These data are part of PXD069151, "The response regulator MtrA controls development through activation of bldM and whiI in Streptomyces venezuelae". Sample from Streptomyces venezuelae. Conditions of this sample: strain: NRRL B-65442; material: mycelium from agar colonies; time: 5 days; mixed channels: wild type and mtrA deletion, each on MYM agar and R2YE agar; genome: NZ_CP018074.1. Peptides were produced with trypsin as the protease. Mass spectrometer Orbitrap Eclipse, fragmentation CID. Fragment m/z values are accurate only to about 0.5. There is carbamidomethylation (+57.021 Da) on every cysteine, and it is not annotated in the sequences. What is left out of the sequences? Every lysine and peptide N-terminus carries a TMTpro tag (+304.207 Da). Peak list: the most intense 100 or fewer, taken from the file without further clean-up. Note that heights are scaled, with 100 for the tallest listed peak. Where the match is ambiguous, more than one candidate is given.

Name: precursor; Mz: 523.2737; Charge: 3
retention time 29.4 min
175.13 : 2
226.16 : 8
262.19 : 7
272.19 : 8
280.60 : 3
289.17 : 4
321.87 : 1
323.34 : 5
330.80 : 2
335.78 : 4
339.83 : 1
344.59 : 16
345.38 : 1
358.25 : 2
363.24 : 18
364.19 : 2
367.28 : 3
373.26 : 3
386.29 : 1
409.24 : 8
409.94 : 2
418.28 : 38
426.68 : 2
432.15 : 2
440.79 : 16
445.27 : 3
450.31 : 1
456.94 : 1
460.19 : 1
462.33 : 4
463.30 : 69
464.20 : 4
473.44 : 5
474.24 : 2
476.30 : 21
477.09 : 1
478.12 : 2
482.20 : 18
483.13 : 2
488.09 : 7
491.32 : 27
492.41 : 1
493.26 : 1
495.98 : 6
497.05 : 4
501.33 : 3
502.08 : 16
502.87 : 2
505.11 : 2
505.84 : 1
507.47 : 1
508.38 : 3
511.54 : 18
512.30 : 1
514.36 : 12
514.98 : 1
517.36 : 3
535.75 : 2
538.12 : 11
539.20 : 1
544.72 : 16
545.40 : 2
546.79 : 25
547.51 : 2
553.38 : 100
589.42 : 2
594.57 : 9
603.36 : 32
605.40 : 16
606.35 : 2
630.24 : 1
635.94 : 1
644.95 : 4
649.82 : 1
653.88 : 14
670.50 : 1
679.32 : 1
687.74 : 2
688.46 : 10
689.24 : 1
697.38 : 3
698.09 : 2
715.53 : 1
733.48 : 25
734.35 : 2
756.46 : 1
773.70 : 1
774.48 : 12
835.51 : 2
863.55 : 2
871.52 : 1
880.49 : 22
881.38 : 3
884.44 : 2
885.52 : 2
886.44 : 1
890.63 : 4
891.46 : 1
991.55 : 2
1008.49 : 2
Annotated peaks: 553.38: y9²⁺ | 463.30: b2 | 418.28: b5²⁺ | 603.36: b8²⁺ | 733.48: y6 | 546.79: b7²⁺ | 880.49: y7 | 476.30: y4 | 482.20: b6²⁺ | 363.24: y3 | 440.79: y7²⁺ | 605.40: y5 | 653.88: b9²⁺ | 688.46: b4 | 594.57: b8-H2O²⁺ | 409.24: b5-H2O²⁺ | 262.19: y2 | 473.44: b6-H2O²⁺ | 464.20: b2 isotope | 644.95: b9-H2O²⁺ | 367.28: y6²⁺ | 881.38: y7 isotope | 697.38: b10²⁺ | 445.27: b2-H2O | 364.19: y3 isotope | 835.51: b5 | 734.35: y6 isotope | 1008.49: y8 | 606.35: y5 isotope
Possible identities:
* SAPQM(ox)QEITSR (prob. 0.99)
Chemical formula: C58[13C]7H111N17[15N]2O23S
Calculated mass: 1566.7996 Da
Mass error: -0.2 ppm
Explained intensity: 65%
Neutral mass: 1566.799 Da
Residues the ladder does not order: S1-A2